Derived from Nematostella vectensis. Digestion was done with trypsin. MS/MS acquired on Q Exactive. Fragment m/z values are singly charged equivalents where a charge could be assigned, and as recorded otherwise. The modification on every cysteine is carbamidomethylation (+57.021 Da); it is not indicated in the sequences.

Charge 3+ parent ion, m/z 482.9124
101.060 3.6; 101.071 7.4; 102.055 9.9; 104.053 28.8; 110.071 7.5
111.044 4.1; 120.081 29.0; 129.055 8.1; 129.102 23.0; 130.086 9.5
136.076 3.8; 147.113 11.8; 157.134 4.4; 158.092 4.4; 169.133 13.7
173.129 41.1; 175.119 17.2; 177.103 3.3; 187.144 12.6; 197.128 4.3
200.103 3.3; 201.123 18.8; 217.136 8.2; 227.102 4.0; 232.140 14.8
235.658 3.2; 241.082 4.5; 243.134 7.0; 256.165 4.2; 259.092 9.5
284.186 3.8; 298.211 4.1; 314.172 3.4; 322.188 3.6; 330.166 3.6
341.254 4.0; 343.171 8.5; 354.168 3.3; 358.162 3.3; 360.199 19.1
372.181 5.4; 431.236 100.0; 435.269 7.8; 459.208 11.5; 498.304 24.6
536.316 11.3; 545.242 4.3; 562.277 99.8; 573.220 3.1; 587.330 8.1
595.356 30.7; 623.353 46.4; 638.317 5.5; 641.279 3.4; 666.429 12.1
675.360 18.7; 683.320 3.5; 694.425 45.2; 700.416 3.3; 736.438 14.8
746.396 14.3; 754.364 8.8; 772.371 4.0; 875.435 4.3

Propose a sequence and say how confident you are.
#1 TVEEIEALMAQGR - 0.99

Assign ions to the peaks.
175.119: y1+ +R
232.140: y2+ +G
360.199: y3+ +Q
431.236: y4+ +A
562.277: y5+ +M
675.360: y6+ +L
746.396: y7+ +A
875.435: y8+ +E
201.123: b2+ +TV
330.166: b3+ +E
459.208: b4+ +E
772.371: b7+ +IEA
158.092: y1-NH3+
343.171: y3-NH3+
683.320: b6-H2O+
754.364: b7-H2O+
173.129: a2+
200.103: int AQ
241.082: int EE-H2O
243.134: int EI
259.092: int EE
314.172: int IEA
358.162: int VEE
101.071: immonium Q
102.055: immonium E
104.053: immonium M

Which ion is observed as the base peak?
Assignment for m/z 431.236: y4+, i.e. the last 4 residues (AQGR), charge 1+.

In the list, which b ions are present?
b2, b3, b4 and b7.

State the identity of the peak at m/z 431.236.
That's y4+ at m/z 431.236, in other words the last 4 residues (AQGR), charge 1+.